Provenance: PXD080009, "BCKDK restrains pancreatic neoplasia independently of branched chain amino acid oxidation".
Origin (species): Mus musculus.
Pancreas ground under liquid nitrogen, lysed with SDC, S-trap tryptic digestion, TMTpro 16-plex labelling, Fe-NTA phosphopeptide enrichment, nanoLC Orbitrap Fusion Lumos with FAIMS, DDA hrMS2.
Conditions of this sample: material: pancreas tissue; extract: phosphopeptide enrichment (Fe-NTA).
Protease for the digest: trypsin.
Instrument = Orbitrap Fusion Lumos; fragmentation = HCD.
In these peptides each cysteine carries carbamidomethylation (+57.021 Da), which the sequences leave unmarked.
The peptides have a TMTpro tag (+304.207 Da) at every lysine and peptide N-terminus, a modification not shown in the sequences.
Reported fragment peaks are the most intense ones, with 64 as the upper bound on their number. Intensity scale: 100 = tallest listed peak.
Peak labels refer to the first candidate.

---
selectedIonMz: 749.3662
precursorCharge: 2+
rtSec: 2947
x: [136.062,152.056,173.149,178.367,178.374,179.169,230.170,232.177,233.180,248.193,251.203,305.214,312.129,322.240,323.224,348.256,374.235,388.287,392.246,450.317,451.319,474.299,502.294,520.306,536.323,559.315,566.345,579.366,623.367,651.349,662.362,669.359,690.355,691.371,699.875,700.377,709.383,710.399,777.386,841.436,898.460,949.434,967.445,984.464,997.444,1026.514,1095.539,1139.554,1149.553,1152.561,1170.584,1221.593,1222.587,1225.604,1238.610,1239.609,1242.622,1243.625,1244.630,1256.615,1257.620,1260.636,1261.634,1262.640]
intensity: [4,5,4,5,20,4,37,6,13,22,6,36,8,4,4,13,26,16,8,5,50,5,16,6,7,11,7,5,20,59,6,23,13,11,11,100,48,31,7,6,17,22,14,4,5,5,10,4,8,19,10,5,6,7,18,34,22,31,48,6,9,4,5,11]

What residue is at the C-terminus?
K, lysine.

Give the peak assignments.
451.319 = y1; 566.345 = y2; 623.367 = y3; 710.399 = y4; 841.436 = y5; 898.460 = y6; 1026.514 = y7; 502.294 = b2-H3PO4; 559.315 = b3-H3PO4; 690.355 = b4-H3PO4; 777.386 = b5-H3PO4; 949.434 = b7-H3PO4; 700.377 = prec-H3PO4++; 305.214 = tag ion

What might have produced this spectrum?
S[Phospho]QGMSGDK
Probability correct: 99%
Alternative assignments: n/a

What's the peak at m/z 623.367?
The identity of the m/z 623.367 peak is y3: the last 3 residues (GDK), charge 1+.

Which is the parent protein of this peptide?
Plakophilin-3 (Pkp3, Q9QY23), residues 95 to 102.